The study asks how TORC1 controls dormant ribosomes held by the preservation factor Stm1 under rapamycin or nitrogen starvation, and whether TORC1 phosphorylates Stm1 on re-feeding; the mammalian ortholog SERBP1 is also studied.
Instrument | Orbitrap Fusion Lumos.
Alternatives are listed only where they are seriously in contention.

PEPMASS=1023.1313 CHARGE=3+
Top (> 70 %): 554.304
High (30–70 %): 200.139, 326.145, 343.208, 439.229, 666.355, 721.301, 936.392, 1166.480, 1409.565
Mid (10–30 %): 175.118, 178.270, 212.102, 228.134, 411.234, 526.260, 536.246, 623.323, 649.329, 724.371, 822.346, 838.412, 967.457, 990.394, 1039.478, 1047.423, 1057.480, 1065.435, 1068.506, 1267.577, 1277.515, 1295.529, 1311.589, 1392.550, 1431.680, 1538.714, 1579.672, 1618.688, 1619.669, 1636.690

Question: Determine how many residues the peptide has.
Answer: A total of 29 residues.

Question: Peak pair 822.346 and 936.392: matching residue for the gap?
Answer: Delta = 114.046; match: asparagine (N) (residue mass 114.043).

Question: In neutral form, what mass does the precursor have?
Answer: 3066.372 Da = 3 × (m/z − 1.00728).

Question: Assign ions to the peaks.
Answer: 175.118: y1 | 200.139: a2 | 212.102: internal PN | 228.134: b2 | 326.145: internal PNN | 343.208: y3 | 411.234: a4 | 439.229: b4 | 526.260: internal PNNIS | 536.246: b5-NH3 | 554.304: y5 | 623.323: y6-H3PO4 | 649.329: b6-NH3 | 666.355: b6 | 721.301: y6 | 724.371: y7-H3PO4 | 822.346: y7 | 838.412: y8-H3PO4 | 936.392: y8 | 967.457: y9-H3PO4 | 1047.423: y9-H2O | 1065.435: y9 | 1068.506: y10-H3PO4 | 1166.480: y10 | 1267.577: b13-NH3 | 1277.515: y11-H2O | 1295.529: y11 | 1311.589: y12-H3PO4 | 1392.550: y12-NH3 | 1409.565: y12 | 1431.680: b14 | 1538.714: y15-H3PO4 | 1579.672: y14 | 1618.688: y15-H2O | 1619.669: y15-NH3 | 1636.690: y15

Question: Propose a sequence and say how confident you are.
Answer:
1. NLPNNISTTGGNTFGGLNETENTS[+79.9663]PNPAR - 99%